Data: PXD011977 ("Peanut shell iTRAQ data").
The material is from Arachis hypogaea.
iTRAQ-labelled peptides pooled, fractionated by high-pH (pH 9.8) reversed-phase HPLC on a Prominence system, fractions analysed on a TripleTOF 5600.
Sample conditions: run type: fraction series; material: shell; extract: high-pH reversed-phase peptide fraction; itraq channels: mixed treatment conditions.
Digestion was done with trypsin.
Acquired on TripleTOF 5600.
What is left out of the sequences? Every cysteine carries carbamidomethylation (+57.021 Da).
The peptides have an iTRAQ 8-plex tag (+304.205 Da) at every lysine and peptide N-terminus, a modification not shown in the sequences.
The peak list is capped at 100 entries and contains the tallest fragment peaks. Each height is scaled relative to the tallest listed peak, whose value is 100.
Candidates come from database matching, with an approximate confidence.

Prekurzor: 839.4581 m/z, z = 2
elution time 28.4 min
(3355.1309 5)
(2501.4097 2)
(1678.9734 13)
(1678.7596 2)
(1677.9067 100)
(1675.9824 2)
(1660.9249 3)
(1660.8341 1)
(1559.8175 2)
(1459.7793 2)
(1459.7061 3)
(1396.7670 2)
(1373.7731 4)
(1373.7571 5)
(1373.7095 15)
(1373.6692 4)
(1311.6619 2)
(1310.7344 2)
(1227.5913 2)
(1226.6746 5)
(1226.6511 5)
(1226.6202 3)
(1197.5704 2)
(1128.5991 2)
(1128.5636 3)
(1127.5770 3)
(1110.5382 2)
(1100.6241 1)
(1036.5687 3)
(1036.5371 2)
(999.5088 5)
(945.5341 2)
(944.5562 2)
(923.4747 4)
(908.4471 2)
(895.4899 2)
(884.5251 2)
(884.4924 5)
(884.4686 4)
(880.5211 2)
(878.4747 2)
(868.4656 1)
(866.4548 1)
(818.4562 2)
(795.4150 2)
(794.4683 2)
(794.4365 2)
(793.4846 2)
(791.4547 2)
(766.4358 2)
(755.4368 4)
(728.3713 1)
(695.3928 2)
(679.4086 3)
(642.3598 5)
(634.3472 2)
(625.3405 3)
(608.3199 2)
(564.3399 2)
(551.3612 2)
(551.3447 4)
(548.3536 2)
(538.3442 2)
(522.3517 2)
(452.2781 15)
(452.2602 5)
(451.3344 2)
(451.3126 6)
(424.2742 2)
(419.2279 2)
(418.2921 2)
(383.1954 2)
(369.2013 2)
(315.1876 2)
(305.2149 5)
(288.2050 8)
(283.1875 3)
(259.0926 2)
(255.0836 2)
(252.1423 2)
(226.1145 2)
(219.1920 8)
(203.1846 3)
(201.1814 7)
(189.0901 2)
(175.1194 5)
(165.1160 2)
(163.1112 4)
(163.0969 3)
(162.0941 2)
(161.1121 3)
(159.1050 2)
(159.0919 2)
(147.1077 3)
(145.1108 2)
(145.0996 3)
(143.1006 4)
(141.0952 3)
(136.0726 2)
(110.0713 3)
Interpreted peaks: {"y1": 175.1194, "y2": 288.2050, "y5": 642.3598, "y6": 755.4368, "y7": 884.4924, "y8": 999.5088, "y9": 1127.5770, "y10": 1226.6511, "b1": 452.2781, "b2": 551.3447, "b3": 679.4086, "b4": 794.4365, "b5": 923.4747, "b6": 1036.5687, "y5-NH3": 625.3405, "y9-NH3": 1110.5382, "b9-NH3": 1373.6692, "a5": 895.4899, "precursor": 1677.9067, "cleaved tag": 305.2149}
Candidate peptides:
1. FVQDELPQELR	99%
PTMs: only the fixed ones | Elemental formula: C68[13C]7H120N19[15N]O23 | Theoretical neutral mass: 1676.9040 Da | Mass error: -1.4 ppm | Share of listed intensity explained: 46% | Bonds covered: 8 of 10 | Protein: Sulfotransferase domain-containing protein (Ahy_A01g004075, A0A445EUR5) | Organism: Arachis hypogaea | Neutral mass: 1676.902 Da | Order taken from the database: P7-E9